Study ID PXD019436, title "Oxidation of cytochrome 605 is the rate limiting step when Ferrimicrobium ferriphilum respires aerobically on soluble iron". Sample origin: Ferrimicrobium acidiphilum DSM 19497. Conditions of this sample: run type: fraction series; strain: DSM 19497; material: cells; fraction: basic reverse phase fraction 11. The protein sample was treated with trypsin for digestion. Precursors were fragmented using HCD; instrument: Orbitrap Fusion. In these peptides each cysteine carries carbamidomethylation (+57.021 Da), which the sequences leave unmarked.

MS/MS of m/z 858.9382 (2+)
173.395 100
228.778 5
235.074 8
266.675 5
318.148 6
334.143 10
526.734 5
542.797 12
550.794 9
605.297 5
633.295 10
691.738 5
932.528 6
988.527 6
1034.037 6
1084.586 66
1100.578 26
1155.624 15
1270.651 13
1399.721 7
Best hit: M(diox)AVLDAPPGMSVQQIK
Conf.: uncertain
Not ruled out: none found
Peak assignments: 1084.586 -> y10 | 1155.624 -> y11 | 1270.651 -> y12 | 542.797 -> y10^2+ | 334.143 -> b3 | 633.295 -> b6 | 235.074 -> b2 | 318.148 -> int(MSV) | 605.297 -> a6